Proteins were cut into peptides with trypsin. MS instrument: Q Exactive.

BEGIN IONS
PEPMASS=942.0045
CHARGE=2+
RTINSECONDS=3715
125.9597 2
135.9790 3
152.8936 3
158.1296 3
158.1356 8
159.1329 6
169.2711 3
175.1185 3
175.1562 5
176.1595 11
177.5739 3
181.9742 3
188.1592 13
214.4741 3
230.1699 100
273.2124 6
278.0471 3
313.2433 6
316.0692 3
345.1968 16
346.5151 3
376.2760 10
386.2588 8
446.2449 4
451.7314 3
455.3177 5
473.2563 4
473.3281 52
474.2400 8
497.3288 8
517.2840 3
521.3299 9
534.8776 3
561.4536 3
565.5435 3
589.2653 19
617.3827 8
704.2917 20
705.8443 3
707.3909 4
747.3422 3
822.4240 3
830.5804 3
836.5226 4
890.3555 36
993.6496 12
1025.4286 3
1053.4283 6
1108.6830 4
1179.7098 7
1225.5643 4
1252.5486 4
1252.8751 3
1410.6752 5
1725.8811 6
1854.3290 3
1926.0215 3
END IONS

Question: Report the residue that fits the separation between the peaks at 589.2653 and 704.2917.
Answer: The gap is 115.0264, which matches aspartate (D), residue mass 115.0269.

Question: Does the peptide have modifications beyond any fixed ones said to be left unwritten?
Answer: Yes, it bears a TMT 6/10/11-plex tag on the N-terminus, a TMT 6/10/11-plex tag on K8 and a TMT 6/10/11-plex tag on K10.

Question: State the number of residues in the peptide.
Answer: A total of 10 residues.

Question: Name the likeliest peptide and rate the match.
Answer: [TMT6plex]-DEDDADYK[TMT6plex]PK[TMT6plex]
Estimated probability: 99%
Next best: none close

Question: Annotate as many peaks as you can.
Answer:
- 230.1699: whole tag
- 345.1968: b1
- 376.2760: y1
- 446.2449: a2
- 455.3177: y2-H2O
- 473.3281: y2
- 474.2400: b2
- 521.3299: int. YK[TMT6plex]
- 589.2653: b3
- 704.2917: b4
- 705.8443: b8(2+)
- 707.3909: int. ADYK[TMT6plex]
- 830.5804: y3
- 890.3555: b6
- 993.6496: y4
- 1025.4286: a7
- 1053.4283: b7
- 1108.6830: y5
- 1179.7098: y6
- 1410.6752: b8

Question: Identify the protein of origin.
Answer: DNA topoisomerase 1 (TOP1, P11387), residues 141 to 150.

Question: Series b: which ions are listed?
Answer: b1, b2, b3, b4, b6, b7 and b8.

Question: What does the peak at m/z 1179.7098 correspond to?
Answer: Ion: y6. m/z: 1179.7098. Corresponds to the last 6 residues (ADYKPK), charge 1+.

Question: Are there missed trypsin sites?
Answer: Count: 0.